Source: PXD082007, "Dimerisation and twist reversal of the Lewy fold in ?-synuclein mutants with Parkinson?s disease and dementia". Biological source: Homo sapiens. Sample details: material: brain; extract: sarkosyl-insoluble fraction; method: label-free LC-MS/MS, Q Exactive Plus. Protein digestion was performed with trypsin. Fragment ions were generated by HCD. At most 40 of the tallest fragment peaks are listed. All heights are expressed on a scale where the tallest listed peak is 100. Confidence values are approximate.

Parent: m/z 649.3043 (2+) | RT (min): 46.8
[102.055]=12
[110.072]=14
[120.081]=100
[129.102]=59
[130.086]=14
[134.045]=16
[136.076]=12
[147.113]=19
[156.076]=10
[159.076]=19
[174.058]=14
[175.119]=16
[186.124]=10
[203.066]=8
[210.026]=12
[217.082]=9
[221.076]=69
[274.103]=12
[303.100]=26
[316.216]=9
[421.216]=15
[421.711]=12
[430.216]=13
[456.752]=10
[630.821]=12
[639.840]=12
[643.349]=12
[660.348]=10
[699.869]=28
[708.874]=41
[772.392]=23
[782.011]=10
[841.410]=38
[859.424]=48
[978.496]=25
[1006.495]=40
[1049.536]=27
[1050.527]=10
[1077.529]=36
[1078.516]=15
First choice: NVRTATESFASD
Chance of being right: 0.99
Chemical formula: C53H84N16O22
Calculated monoisotopic mass: 1296.5946 Da
Bond coverage: 6 of 11
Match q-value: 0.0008
Source protein: Pyruvate kinase PKM (PKM, P14618)
Location: 90-101
Protein's organism: Homo sapiens
Observed mass: 1296.594 Da
Residues whose order the peaks leave open: N1-T6
Fragment assignments: 102.055 (imm. E); 120.081 (imm. F); 134.045 (y1+); 159.076 (internal AS); 186.124 (a2+); 203.066 (y2-H2O+); 217.082 (internal ES); 221.076 (y2+); 274.103 (y3-H2O+); 430.216 (b8++); 643.349 (b6+); 772.392 (b7+); 841.410 (b8-H2O+); 859.424 (b8+); 978.496 (a9+); 1006.495 (b9+); 1049.536 (a10+); 1077.529 (b10+)